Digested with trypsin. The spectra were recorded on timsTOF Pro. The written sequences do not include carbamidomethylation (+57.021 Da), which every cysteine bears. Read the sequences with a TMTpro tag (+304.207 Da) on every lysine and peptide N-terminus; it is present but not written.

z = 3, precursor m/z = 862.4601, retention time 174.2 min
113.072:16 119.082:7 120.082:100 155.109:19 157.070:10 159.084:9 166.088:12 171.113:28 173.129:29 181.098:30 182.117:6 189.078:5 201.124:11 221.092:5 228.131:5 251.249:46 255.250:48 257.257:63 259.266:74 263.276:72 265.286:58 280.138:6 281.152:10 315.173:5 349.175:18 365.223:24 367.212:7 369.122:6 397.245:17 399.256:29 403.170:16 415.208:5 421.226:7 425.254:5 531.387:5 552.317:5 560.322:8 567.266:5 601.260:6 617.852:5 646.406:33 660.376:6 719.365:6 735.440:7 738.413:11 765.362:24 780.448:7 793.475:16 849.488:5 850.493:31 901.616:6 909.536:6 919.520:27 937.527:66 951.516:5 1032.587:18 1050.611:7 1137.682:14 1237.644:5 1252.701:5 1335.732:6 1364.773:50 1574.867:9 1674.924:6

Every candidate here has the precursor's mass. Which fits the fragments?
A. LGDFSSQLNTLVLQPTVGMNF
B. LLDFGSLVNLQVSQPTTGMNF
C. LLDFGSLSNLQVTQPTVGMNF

Option C: LLDFGSLSNLQVTQPTVGMNF. Matched b and y fragment ions: 3 for A, 7 for B and 10 for C.

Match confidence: almost certain
Peak assignments:
immonium F	120.082
b6	937.527
b10	1364.773
b3	646.406
b5	850.493
b6-H2O	919.520
y7	765.362
b7-H2O	1032.587
b4	793.475
y1	166.088
b12-NH3	1574.867
b7	1050.611
b13-H2O	1674.924
a6	909.536
b2	531.387
y5	567.266